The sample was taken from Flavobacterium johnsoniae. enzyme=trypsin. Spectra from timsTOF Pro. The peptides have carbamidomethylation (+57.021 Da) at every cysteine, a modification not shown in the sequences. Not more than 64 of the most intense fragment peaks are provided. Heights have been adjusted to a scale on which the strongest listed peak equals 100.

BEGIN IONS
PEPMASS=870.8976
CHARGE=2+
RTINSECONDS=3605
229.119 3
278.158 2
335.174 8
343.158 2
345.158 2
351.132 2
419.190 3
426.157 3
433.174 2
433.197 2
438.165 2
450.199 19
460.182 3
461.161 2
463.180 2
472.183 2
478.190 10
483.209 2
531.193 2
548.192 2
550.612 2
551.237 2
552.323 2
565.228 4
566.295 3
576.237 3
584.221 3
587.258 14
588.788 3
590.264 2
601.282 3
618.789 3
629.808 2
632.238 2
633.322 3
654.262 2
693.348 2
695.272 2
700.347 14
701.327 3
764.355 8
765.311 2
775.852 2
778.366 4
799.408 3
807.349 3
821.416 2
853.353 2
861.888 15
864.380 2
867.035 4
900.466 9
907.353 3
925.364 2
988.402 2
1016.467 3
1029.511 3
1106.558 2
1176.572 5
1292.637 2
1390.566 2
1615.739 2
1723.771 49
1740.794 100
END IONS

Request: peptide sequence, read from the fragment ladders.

For the precursor at m/z 870.8976 in charge state 2+, the neutral mass is 1739.781 Da.

We read the y series from the C-terminus, starting from water plus a proton (19.018):
y2 278.158: +259.140 = possibly K + M (order not shown)
y3 335.174: +57.016 = G
y4 450.199: +115.025 = maybe D
y5 587.258: +137.059 = H
y6 700.347: +113.089 = L/I
y7 799.408: +99.061 = V
y8 900.466: +101.058 = T
y9 1029.511: +129.045 = E
y10 1176.572: +147.061 = F
Last y ion to whole peptide (MH+): 564.22 = a stretch that the mass alone does not identify

With a proton (1.007) as the starting point, the b ladder from the N-terminus reads:
b? 478.190: +477.183 = a stretch that the mass alone does not identify
b? 565.228: +87.038 = S

So far the sequence reads [gap 477.183]SFETVLH[gap 115.025]G[gap 259.140], with masses in place of the unread parts. L = Leu or Ile.

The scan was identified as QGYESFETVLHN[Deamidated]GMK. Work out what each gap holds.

477.183 Da is QGYE, whose residues add up to 477.186.
115.025 Da is N[Deamidated], whose residues add up to 115.027.
259.140 Da is MK, whose residues add up to 259.135.
The peptide's calculated mass is 1739.782 Da.

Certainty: 99%
Labelled peaks: 278.158: y2, 335.174: y3, 433.174: y4-NH3, 450.199: y4, 460.182: b4-H2O, 461.161: b4-NH3, 478.190: b4, 548.192: b5-NH3, 565.228: b5, 587.258: y5, 588.788: y10^2, 695.272: b6-NH3, 700.347: y6, 778.366: y13^2, 799.408: y7, 861.888: parent-H2O^2, 900.466: y8, 925.364: b8-NH3, 1029.511: y9, 1176.572: y10, 1740.794: parent